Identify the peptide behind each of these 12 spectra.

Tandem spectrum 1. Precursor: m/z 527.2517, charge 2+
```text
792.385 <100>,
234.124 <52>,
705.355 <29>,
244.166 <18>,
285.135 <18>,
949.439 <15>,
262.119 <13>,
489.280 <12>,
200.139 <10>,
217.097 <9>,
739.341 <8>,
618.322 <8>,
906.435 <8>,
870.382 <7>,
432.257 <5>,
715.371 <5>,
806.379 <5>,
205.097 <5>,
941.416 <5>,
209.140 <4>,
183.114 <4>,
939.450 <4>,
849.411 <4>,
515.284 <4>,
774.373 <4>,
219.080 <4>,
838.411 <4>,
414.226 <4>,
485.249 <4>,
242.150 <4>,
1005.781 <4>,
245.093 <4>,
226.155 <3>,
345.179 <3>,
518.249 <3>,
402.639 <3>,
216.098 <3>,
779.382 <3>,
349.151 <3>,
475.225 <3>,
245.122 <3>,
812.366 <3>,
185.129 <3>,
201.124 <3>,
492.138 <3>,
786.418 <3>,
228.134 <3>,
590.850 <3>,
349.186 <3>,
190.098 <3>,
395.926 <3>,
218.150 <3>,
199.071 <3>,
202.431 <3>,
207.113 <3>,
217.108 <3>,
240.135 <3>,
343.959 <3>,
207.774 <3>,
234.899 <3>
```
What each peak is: 489.28 -> y4, 618.32 -> y5 +E, 705.36 -> y6 +S, 792.39 -> y7 +S, 939.45 -> y8 +F, 262.12 -> b2 +NF, 349.15 -> b3 +S, 774.37 -> y7-H2O, 245.09 -> b2-NH3, 234.12 -> a2, 518.25 -> precursor-H2O++, 200.14 -> int(NI-CO), 228.13 -> int(NI)
Proposed sequence: NFSSESNIR (secure)
Bond coverage: 5 of 8

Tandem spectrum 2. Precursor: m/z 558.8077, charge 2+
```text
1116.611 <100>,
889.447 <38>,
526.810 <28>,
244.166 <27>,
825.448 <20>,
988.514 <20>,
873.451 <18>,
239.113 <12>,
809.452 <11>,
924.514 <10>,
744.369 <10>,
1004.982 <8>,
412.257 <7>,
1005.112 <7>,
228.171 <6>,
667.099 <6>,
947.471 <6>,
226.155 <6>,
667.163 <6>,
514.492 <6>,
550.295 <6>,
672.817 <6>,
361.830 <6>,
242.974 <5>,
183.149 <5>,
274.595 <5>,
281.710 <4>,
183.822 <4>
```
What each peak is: 244.17 -> y2 +PK, 412.26 -> y4 +PA, 889.45 -> y8, 988.51 -> y9 +V, 228.17 -> b2 +KV, 873.45 -> b8, 226.16 -> y2-H2O, 825.45 -> y8-CH4SO, 924.51 -> y9-CH4SO, 809.45 -> b8-CH4SO, 526.81 -> precursor-CH4SO++, 550.30 -> precursor-NH3++, 1116.61 -> precursor
Proposed sequence: KVTQM[Oxidation]TPAPK (probable)
Bond coverage: 4 of 9

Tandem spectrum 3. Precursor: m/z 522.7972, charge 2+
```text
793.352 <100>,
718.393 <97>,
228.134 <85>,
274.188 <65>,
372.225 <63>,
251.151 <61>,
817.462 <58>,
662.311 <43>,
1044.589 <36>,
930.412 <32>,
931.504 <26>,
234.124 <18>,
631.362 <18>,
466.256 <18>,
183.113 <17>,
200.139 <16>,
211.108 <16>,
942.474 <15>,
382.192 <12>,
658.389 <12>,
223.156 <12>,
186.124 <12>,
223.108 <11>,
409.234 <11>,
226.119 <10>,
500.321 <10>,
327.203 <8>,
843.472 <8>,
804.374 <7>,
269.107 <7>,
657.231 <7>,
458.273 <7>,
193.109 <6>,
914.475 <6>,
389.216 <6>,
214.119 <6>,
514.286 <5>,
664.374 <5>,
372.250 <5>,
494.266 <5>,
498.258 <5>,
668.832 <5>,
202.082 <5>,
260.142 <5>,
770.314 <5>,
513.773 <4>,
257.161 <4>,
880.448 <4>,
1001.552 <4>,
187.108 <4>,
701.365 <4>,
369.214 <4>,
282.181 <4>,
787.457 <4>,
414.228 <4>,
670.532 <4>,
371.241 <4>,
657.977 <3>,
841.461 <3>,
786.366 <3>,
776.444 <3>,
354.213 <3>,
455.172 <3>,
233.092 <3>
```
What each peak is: 372.23 -> y3 +PQK, 500.32 -> y4 +K, 631.36 -> y5 +M, 718.39 -> y6 +S, 817.46 -> y7 +V, 409.23 -> y7++, 931.50 -> y8 +N, 466.26 -> y8++, 228.13 -> b2 +LN, 327.20 -> b3 +V, 257.16 -> y2-H2O, 354.21 -> y3-H2O, 701.37 -> y6-NH3, 914.48 -> y8-NH3, 211.11 -> b2-NH3, 200.14 -> a2, 514.29 -> precursor-NH3++, 1044.59 -> precursor, 186.12 -> int(NV-CO), 187.11 -> int(VS), 214.12 -> int(NV), 226.12 -> int(PQ), 260.14 -> int(MK)
Proposed sequence: LNVSMKPQK (secure)
Bond coverage: 6 of 8

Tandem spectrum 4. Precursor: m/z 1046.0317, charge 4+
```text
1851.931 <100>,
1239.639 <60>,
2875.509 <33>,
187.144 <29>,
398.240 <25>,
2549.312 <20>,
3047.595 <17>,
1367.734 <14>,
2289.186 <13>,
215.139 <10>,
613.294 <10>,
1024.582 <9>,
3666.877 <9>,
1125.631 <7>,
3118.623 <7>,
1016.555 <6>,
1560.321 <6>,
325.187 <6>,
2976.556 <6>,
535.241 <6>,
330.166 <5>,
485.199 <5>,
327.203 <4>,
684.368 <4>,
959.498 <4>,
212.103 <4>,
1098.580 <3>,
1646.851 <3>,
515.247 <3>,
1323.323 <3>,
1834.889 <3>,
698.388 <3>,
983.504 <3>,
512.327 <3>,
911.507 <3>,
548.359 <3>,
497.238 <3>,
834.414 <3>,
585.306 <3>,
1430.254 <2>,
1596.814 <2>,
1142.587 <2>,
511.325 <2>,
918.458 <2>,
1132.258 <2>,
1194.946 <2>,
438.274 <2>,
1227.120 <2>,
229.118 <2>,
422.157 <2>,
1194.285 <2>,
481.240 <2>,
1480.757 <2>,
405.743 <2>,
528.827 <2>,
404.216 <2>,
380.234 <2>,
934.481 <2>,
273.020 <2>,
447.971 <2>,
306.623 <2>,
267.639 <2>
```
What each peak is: 548.36 -> y4, 1142.59 -> y9, 1239.64 -> y10 +P, 1367.73 -> y11 +K, 684.37 -> y11++, 1596.81 -> y13 +ND, 1851.93 -> y16 +PSA, 2289.19 -> y20, 2549.31 -> y22 +PY, 2875.51 -> y25 +PTK, 2976.56 -> y26 +T, 3047.60 -> y27 +A, 3118.62 -> y28 +A, 3666.88 -> y34, 215.14 -> b2 +TL, 330.17 -> b3 +D, 515.25 -> b5 +GQ, 1834.89 -> y16-NH3, 497.24 -> b5-H2O, 187.14 -> a2, 212.10 -> int(PN), 229.12 -> int(LD), 325.19 -> int(PNL), 327.20 -> int(PTK), 438.27 -> int(PNLI), 485.20 -> int(PSAND), 585.31 -> int(PYPNL), 613.29 -> int(PSANDK), 698.39 -> int(PYPNLI)
Proposed sequence: TLDGQSSTTTAAATPTKPYPNLIPSANDKPYSSQELFLR (probable)
Bond coverage: 15 of 38

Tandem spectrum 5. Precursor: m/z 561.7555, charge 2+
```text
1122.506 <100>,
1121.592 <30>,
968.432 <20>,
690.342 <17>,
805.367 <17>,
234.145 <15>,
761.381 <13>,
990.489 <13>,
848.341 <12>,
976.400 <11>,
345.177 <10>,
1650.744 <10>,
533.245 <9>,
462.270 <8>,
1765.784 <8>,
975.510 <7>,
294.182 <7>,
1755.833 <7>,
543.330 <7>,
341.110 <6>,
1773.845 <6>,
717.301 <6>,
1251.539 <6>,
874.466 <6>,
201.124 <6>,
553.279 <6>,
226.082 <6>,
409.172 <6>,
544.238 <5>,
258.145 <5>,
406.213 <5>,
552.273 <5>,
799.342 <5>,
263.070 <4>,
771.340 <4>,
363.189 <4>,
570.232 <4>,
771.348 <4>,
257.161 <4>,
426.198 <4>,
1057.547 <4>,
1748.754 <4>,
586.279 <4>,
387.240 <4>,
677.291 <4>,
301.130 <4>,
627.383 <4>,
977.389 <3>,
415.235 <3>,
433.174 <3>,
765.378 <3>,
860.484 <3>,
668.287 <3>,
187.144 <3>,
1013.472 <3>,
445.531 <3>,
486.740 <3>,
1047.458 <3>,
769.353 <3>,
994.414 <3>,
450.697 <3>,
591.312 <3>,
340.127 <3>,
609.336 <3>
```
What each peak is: 406.21 -> y3 +MQK, 553.28 -> y4 +F, 690.34 -> y5 +H, 805.37 -> y6 +D, 968.43 -> y7 +Y, 533.25 -> y8++ +P, 433.17 -> b4, 570.23 -> b5 +H, 717.30 -> b6 +F, 848.34 -> b7 +M, 976.40 -> b8 +Q, 257.16 -> y2-H2O, 258.15 -> y2-NH3, 1122.51 -> precursor, 544.24 -> int(HFMQ)
Proposed sequence: GPYDHFMQK (secure)
Bond coverage: 8 of 8

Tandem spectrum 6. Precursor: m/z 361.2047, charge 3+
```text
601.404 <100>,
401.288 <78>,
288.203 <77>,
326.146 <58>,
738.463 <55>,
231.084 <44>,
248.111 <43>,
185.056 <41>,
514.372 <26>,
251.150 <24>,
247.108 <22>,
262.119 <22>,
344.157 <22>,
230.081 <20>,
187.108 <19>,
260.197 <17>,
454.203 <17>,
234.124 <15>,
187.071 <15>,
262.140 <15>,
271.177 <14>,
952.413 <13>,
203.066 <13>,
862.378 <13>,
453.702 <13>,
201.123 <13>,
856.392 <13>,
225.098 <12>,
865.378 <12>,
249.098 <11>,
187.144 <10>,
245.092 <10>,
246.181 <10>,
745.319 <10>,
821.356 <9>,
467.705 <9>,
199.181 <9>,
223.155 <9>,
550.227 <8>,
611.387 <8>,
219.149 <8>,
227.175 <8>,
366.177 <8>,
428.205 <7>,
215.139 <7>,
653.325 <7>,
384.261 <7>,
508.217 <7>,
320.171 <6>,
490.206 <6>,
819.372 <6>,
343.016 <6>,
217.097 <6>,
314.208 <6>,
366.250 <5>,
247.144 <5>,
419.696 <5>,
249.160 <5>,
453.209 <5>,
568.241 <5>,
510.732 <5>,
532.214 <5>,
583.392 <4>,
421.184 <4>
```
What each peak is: 288.20 -> y2 +IR, 401.29 -> y3 +L, 514.37 -> y4 +I, 601.40 -> y5 +S, 738.46 -> y6 +H, 568.24 -> b5, 271.18 -> y2-NH3, 384.26 -> y3-NH3, 583.39 -> y5-H2O, 550.23 -> b5-H2O, 203.07 -> a2, 314.21 -> int(SIL), 366.18 -> int(DLH), 453.21 -> int(DLHS)
Proposed sequence: DDLHSILIR (secure)
Bond coverage: 5 of 8

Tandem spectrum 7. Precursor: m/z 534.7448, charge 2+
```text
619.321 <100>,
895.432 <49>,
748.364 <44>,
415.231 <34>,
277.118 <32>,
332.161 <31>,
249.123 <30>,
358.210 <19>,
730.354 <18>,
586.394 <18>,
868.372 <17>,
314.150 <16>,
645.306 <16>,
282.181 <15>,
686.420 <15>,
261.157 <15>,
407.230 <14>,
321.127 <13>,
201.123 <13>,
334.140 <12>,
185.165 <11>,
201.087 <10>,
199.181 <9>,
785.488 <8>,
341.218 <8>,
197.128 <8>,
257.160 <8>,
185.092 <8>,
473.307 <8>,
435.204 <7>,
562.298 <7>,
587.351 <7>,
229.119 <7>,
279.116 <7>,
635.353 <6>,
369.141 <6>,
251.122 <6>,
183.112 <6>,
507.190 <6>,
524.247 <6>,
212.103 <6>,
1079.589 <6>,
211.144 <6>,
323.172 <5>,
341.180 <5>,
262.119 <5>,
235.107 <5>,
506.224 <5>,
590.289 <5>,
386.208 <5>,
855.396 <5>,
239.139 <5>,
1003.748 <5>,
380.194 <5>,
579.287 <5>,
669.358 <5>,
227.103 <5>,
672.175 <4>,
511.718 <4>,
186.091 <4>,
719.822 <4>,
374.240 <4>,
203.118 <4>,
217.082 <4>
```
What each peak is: 261.16 -> y2 +NK, 358.21 -> y3 +P, 415.23 -> y4 +G, 562.30 -> y5 +F, 619.32 -> y6 +G, 748.36 -> y7 +E, 895.43 -> y8 +F, 321.13 -> b2 +[Acetyl]-MF, 507.19 -> b4 +EG, 341.18 -> y3-NH3, 730.35 -> y7-H2O, 262.12 -> int(GFG), 334.14 -> int(FEG)
Proposed sequence: [Acetyl]-MFEGFGPNK (secure)
Bond coverage: 7 of 8

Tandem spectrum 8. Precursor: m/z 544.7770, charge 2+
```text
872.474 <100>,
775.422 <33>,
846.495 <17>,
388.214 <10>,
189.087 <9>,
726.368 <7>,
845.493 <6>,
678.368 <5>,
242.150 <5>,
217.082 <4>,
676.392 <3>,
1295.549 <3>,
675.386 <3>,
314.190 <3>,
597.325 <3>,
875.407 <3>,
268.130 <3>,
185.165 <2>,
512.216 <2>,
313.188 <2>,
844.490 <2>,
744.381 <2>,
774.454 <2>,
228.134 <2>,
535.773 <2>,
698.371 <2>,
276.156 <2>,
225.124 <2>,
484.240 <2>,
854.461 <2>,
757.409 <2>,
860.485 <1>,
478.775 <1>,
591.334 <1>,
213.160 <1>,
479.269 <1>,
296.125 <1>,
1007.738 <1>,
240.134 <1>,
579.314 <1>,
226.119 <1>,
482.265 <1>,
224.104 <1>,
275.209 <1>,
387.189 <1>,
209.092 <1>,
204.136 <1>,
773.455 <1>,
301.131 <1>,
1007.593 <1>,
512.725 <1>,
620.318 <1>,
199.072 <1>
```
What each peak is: 276.16 -> y2 +EK, 591.33 -> y5 +TTI, 678.37 -> y6 +S, 775.42 -> y7 +P, 388.21 -> y7++, 872.47 -> y8 +P, 217.08 -> b2 +DT, 757.41 -> y7-H2O, 854.46 -> y8-H2O, 199.07 -> b2-H2O, 296.13 -> b3-H2O, 189.09 -> a2, 535.77 -> precursor-H2O++, 387.19 -> int(PSTT), 484.24 -> int(PPSTT), 597.33 -> int(PPSTTI)
Proposed sequence: DTPPSTTIEK (secure)
Bond coverage: 5 of 9

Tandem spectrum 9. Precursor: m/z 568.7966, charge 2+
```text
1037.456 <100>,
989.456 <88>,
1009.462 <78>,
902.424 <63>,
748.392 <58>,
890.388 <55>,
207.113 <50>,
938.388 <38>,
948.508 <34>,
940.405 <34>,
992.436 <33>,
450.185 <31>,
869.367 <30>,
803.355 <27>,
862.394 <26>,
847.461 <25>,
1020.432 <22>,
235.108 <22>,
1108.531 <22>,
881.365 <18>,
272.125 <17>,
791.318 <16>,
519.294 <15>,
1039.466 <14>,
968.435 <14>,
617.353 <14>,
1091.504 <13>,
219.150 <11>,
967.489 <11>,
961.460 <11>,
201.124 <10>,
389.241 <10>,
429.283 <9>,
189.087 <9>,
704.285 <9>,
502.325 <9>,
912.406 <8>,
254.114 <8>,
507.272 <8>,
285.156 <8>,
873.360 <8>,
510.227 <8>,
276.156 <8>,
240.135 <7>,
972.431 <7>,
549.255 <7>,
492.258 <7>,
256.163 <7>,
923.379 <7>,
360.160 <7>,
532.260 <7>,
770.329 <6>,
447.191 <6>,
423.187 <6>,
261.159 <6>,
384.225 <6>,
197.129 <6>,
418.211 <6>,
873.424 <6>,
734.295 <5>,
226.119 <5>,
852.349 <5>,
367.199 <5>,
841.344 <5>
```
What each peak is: 276.16 -> y2 +EK, 389.24 -> y3 +L, 502.33 -> y4 +I, 617.35 -> y5 +D, 748.39 -> y6 +M, 847.46 -> y7 +V, 948.51 -> y8 +T, 189.09 -> b2 +ST, 272.13 -> b3-H2O
Proposed sequence: STTVMDILEK (probable)
Bond coverage: 7 of 9

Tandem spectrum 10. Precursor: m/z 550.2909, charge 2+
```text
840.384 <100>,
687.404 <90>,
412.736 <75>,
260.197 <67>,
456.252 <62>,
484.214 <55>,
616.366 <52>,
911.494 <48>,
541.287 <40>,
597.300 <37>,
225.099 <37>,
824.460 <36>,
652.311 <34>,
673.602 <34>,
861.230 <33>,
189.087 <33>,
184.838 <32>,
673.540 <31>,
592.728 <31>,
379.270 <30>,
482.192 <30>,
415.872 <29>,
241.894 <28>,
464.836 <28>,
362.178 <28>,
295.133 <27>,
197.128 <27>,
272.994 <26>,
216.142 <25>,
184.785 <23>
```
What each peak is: 260.20 -> y2 +LK, 616.37 -> y5 +INE, 687.40 -> y6 +A, 824.46 -> y7 +H, 412.74 -> y7++, 911.49 -> y8 +S, 456.25 -> y8++, 189.09 -> b2 +ST, 484.21 -> b5 +SHA, 597.30 -> b6 +I, 840.38 -> b8 +NE, 541.29 -> precursor-H2O++, 225.10 -> int(SH)
Proposed sequence: STSHAINELK (secure)
Bond coverage: 6 of 9

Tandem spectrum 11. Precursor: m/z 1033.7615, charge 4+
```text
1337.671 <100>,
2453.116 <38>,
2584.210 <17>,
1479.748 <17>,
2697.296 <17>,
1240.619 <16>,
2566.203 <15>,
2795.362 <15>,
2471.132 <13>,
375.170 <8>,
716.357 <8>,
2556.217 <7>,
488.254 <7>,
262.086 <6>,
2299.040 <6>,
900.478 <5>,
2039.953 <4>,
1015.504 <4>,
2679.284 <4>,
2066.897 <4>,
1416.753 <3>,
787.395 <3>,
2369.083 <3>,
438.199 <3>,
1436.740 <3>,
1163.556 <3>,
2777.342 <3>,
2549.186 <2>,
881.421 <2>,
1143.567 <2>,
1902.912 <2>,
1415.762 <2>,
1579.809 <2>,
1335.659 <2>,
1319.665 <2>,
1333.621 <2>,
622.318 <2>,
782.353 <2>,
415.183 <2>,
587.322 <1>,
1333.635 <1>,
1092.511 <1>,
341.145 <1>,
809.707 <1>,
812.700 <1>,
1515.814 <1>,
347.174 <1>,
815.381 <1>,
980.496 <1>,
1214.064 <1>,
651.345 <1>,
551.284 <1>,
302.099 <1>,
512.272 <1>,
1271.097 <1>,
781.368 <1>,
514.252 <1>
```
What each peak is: 716.36 -> y6, 787.40 -> y7 +A, 900.48 -> y8 +L, 1015.50 -> y9 +D, 1143.57 -> y10 +Q, 1240.62 -> y11 +P, 1337.67 -> y12 +P, 1436.74 -> y13 +V, 781.37 -> b7, 2369.08 -> b23, 2795.36 -> b27, 1319.67 -> y12-H2O, 2453.12 -> b24-NH3, 2566.20 -> b25-NH3, 2679.28 -> b26-NH3, 341.15 -> int(PQD), 438.20 -> int(PPQD), 551.28 -> int(PPQDL), 622.32 -> int(PPQDLA)
Proposed sequence: NGELVMHVVSEHVENAGVHSGDATLIVPPQDLAPETVDR (probable)
Bond coverage: 10 of 38

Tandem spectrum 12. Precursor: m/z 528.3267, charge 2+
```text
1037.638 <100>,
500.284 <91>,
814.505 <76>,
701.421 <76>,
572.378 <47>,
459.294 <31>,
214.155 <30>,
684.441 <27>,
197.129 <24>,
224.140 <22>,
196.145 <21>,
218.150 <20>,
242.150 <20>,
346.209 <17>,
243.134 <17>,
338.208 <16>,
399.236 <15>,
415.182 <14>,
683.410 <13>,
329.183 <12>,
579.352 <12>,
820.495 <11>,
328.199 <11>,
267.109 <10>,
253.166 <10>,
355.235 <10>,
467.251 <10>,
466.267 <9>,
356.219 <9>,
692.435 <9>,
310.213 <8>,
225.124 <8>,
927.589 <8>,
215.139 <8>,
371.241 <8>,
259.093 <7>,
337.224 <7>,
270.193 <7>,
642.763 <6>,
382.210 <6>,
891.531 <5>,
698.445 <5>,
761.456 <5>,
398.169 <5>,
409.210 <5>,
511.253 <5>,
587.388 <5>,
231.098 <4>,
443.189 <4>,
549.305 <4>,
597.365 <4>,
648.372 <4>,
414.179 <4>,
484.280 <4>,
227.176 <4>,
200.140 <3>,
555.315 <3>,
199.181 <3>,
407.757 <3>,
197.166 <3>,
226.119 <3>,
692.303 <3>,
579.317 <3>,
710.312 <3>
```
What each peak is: 218.15 -> y2 +AK, 346.21 -> y3 +Q, 459.29 -> y4 +L, 572.38 -> y5 +L, 701.42 -> y6 +E, 814.51 -> y7 +I, 407.76 -> y7++, 927.59 -> y8 +L, 242.15 -> b2 +QL, 355.24 -> b3 +I, 484.28 -> b4 +E, 597.37 -> b5 +L, 200.14 -> y2-H2O, 328.20 -> y3-H2O, 329.18 -> y3-NH3, 683.41 -> y6-H2O, 224.14 -> b2-H2O, 225.12 -> b2-NH3, 337.22 -> b3-H2O, 338.21 -> b3-NH3, 466.27 -> b4-H2O, 467.25 -> b4-NH3, 579.35 -> b5-H2O, 692.44 -> b6-H2O, 820.50 -> b7-H2O, 891.53 -> b8-H2O, 214.16 -> a2, 199.18 -> int(LI-CO), 215.14 -> int(IE-CO), 227.18 -> int(LI), 243.13 -> int(IE), 356.22 -> int(LIE)
Proposed sequence: QLIELLQAK (secure)
Bond coverage: 7 of 8

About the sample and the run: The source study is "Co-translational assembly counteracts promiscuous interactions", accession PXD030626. Sampled organism(s): Saccharomyces cerevisiae. Protein cleavage by trypsin. For these measurements the instrument was Orbitrap Fusion Lumos. Where isotope peaks gave a fragment's charge, it was converted to its singly charged m/z.